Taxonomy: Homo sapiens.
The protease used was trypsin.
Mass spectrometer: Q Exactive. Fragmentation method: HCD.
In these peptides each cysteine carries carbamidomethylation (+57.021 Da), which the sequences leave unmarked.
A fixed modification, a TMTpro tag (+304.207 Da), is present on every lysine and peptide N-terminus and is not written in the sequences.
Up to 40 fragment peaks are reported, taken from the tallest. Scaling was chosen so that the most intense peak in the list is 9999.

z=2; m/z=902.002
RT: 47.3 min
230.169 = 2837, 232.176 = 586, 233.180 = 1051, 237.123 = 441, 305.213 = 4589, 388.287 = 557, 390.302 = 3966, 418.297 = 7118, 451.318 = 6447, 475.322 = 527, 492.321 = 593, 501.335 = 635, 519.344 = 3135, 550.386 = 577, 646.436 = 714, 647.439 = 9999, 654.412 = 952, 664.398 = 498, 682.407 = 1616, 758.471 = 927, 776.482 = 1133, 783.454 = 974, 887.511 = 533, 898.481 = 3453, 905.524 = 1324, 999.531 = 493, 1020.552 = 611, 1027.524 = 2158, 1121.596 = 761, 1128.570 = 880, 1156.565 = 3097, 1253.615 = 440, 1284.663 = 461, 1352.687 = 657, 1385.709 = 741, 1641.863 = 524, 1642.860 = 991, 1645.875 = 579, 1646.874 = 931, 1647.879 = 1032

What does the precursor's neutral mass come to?
The neutral mass is 1801.989 Da, from (m/z − 1.00728) × 2.

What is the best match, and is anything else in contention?
ITYTDEEPVK (very strong)

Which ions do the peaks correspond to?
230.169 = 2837 [?], 232.176 = 586 [?], 233.180 = 1051 [?], 237.123 = 441 [?], 305.213 = 4589 [cleaved tag], 388.287 = 557 [?], 390.302 = 3966 [a1], 418.297 = 7118 [b1], 451.318 = 6447 [y1], 475.322 = 527 [?], 492.321 = 593 [?], 501.335 = 635 [b2-18], 519.344 = 3135 [b2], 550.386 = 577 [y2], 646.436 = 714 [?], 647.439 = 9999 [y3], 654.412 = 952 [a3], 664.398 = 498 [b3-18], 682.407 = 1616 [b3], 758.471 = 927 [y4-18], 776.482 = 1133 [y4], 783.454 = 974 [b4], 887.511 = 533 [y5-18], 898.481 = 3453 [b5], 905.524 = 1324 [y5], 999.531 = 493 [a6], 1020.552 = 611 [y6], 1027.524 = 2158 [b6], 1121.596 = 761 [y7], 1128.570 = 880 [a7], 1156.565 = 3097 [b7], 1253.615 = 440 [b8], 1284.663 = 461 [y8], 1352.687 = 657 [b9], 1385.709 = 741 [y9], 1641.863 = 524 [?], 1642.860 = 991 [?], 1645.875 = 579 [?], 1646.874 = 931 [?], 1647.879 = 1032 [?]

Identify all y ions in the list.
y1, y2, y3, y4, y5, y6, y7, y8 and y9.